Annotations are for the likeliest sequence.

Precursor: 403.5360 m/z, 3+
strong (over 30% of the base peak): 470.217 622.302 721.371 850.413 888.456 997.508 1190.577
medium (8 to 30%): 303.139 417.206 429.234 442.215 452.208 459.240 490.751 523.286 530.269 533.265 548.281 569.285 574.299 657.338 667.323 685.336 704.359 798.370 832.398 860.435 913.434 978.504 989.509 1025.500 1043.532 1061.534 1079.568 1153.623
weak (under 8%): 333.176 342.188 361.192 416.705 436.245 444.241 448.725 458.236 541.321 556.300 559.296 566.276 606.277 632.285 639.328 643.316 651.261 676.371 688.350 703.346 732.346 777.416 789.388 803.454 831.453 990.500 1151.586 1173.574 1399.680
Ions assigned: 622.30 = y4; 850.41 = y6; 721.37 = y5; 888.46 = b7-18; 470.22 = b4-18; 459.24 = y3; 1025.50 = b8-18; 978.50 = y7; 832.40 = y6-18; 548.28 = int EVYR; 1061.53 = y8-18; 442.22 = y3-17; 303.14 = y2; 704.36 = y5-17; 417.21 = y6-17^2+; 569.29 = b5-18; 1043.53 = b8; 1079.57 = y8; 416.71 = y6-18^2+; 556.30 = int VYRH; 732.35 = b6-18; 361.19 = y5^2+
Ranked matches:
1. ETKEVYRHF | 99%
Mods: none | Chemical formula: C55H81N15O16 | Calculated mass: 1207.5986 Da | Precursor mass error: -10.2 ppm | Explained intensity: 50% | Bond coverage: 8 of 8 | Stretches of unproven order: none

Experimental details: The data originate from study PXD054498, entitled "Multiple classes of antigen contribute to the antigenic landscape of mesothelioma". Species: Homo sapiens. Recorded for this sample: material: pleural effusion cells; clinical group: epithelioid malignant pleural mesothelioma; extract: HLA class I peptides (W6/32 immunoprecipitation). Peptides analyzed as is, no protease digest. Data acquired on Bruker Daltonics timsTOF series.